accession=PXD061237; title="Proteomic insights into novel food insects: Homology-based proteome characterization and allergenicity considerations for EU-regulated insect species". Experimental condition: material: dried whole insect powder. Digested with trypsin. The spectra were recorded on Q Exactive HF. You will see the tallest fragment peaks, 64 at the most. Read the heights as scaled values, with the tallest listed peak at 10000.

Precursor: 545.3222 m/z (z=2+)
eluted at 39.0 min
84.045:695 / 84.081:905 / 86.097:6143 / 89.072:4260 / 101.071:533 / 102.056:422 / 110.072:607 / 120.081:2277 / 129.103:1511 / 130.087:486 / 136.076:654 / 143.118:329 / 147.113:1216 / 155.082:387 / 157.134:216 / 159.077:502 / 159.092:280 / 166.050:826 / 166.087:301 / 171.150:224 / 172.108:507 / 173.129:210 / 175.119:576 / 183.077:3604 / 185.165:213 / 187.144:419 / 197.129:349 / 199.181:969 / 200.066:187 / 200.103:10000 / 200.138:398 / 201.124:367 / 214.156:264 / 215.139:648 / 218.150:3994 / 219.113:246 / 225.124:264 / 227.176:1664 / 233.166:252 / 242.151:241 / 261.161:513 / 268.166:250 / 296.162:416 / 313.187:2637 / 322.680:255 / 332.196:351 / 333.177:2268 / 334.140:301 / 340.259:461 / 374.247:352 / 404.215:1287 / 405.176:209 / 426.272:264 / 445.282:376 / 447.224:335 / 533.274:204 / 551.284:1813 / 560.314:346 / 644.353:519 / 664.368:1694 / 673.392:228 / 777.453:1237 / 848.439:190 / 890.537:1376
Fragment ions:
147.113 → y1 +K
218.150 → y2 +A
333.177 → y3 +N(+0.98)
404.215 → y4 +A
551.284 → y5 +F
664.368 → y6 +I
777.453 → y7 +L
890.537 → y8 +L
200.103 → b2 +AQ
313.187 → b3 +L
426.272 → b4 +L
129.103 → y1-H2O
130.087 → y1-NH3
200.138 → y2-H2O
201.124 → y2-NH3
183.077 → b2-NH3
296.162 → b3-NH3
172.108 → a2
199.181 → internal-LL-CO
214.156 → internal-QL-CO
219.113 → internal-FA
227.176 → internal-LL
233.166 → internal-IF-CO
242.151 → internal-QL
261.161 → internal-IF
332.196 → internal-IFA
334.140 → internal-FAN(+0.98)
340.259 → internal-LLI
374.247 → internal-LIF
405.176 → internal-FAN(+0.98)A
445.282 → internal-LIFA
447.224 → internal-IFAN(+0.98)
84.045 → immonium Q-NH3
84.081 → immonium K-NH3
86.097 → immonium L/I
101.071 → immonium Q
120.081 → immonium F
Peptide call: AQLLIFAN(+0.98)AK
Match probability: 99%
Other candidates: -
PTMs: deamidation on N8
Mass error: +6.3 ppm
Explained intensity: 79%
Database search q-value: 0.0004
Precursor neutral mass: 1088.630 Da
Stretches of unproven order: A1-Q2